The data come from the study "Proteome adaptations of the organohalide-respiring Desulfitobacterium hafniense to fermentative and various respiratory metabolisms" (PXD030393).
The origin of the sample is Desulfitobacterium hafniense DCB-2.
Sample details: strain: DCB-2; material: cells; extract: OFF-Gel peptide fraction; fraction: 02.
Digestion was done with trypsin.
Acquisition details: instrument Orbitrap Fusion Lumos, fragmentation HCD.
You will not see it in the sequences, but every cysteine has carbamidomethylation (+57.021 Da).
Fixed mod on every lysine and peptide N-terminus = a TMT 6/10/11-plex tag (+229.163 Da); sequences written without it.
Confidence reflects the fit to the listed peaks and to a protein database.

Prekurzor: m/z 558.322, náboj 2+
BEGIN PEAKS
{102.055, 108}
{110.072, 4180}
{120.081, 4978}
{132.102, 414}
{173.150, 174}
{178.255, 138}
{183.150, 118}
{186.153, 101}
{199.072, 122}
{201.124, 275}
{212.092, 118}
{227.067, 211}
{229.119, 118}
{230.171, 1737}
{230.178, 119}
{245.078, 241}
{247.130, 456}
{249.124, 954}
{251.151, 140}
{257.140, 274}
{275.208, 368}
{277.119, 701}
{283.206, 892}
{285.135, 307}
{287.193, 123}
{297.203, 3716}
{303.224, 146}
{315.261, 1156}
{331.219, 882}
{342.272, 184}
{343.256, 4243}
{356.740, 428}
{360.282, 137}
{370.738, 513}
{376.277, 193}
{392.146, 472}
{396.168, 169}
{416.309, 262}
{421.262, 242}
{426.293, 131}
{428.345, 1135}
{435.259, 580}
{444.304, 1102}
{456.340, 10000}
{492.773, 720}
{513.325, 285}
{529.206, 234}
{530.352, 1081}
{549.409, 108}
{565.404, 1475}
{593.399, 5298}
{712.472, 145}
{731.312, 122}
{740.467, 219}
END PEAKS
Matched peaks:
102.055 → imm. E
110.072 → imm. H
120.081 → imm. F
132.102 → y1
227.067 → internal ED-H2O
229.119 → y2-H2O
230.171 → intact tag
245.078 → internal ED
247.130 → y2
249.124 → internal FE-CO
251.151 → internal IH
257.140 → internal HF-CO
277.119 → internal FE
285.135 → internal HF
315.261 → a1
343.256 → b1
370.738 → b4 2+
392.146 → internal FED
428.345 → a2
435.259 → b5 2+
456.340 → b2
492.773 → b6 2+
529.206 → internal HFED
565.404 → a3
593.399 → b3
712.472 → a4
740.467 → b4
Candidates:
1. LIHFEDL | high
PTMs: only the fixed ones | Elemental formula: C50[13C]4H83N10[15N]O14 | Calculated monoisotopic mass: 1114.6226 Da | Intensity explained: 78% | Source protein: ABC transporter related (Dhaf_1275, B8G214) | Protein positions: 193-199 | Organism: Desulfitobacterium hafniense | Measured neutral mass: 1114.629 Da | Order not fixed by the main ion series: none